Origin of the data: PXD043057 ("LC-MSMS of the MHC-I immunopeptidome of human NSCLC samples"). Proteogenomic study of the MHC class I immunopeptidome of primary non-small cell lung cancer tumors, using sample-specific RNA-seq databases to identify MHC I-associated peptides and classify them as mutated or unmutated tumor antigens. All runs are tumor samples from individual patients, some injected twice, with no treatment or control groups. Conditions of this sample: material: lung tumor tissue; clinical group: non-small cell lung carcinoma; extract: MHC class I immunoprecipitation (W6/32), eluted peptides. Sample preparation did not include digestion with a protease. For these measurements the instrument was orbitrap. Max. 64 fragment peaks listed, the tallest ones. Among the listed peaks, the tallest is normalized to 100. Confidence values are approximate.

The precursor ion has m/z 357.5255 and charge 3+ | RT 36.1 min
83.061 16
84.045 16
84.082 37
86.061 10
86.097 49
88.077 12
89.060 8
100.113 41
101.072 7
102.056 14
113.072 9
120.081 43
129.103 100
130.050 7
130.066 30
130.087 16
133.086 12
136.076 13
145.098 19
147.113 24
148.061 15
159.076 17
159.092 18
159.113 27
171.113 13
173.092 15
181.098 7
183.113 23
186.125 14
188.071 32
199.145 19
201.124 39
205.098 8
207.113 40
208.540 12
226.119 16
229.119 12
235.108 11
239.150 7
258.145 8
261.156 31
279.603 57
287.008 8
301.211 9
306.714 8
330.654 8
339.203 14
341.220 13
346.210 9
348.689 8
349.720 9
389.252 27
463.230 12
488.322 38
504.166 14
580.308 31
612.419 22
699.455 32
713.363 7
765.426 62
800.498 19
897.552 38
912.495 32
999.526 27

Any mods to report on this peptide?
Negative.

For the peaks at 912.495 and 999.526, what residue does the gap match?
Spacing 87.031 -> serine (S), residue mass 87.032.

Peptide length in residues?
The peptide is 10 residues long.

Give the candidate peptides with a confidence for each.
#1 ASFGKSFAQK | almost certain

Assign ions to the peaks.
84.045 -> immonium Q-NH3; 84.082 -> immonium K-NH3; 101.072 -> immonium Q; 120.081 -> immonium F; 129.103 -> y(1)-H2O; 130.087 -> y(1)-NH3; 147.113 -> y(1); 159.076 -> b(2); 258.145 -> y(2)-NH3; 346.210 -> y(3); 580.308 -> y(5); 765.426 -> y(7); 912.495 -> y(8); 999.526 -> y(9)
Probable co-eluting peptide: ATPTSPIRVK/3 at m/z 357.22, with 173.092 -> b(2); 612.419 -> y(5); 699.455 -> y(6); 800.498 -> y(7); 897.552 -> y(8)